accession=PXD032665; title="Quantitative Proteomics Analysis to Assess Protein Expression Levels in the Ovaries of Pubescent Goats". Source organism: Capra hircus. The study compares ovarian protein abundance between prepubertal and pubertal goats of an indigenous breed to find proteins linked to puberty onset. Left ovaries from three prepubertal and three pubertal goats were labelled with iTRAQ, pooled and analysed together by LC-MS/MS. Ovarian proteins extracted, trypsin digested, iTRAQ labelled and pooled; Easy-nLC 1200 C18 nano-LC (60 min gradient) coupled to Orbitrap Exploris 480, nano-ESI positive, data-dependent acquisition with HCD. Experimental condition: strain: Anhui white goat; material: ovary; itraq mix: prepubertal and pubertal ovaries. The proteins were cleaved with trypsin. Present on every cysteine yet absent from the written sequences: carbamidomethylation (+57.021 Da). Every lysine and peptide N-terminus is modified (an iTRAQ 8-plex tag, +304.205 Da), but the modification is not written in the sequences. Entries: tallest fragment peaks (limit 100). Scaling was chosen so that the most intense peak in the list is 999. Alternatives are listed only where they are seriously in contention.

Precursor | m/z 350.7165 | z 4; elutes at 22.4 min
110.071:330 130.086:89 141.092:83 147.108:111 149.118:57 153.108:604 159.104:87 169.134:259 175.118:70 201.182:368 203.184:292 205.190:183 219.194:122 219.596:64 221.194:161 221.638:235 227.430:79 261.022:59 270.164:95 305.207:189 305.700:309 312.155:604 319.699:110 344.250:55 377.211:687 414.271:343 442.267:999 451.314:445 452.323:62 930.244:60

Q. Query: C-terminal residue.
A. Lysine (K).

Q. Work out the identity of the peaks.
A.
451.31 y1
442.27 b1
221.64 b1++
270.16 b2++
319.70 b3++
377.21 b4++
414.27 a1
312.16 internal PVD
110.07 H immonium

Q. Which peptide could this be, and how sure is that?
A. HPVDPVK [0.98]

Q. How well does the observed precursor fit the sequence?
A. Compared with the calculated m/z (350.7184), the error amounts to -5.4 ppm.

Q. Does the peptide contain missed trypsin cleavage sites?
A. Missed cleavages: none.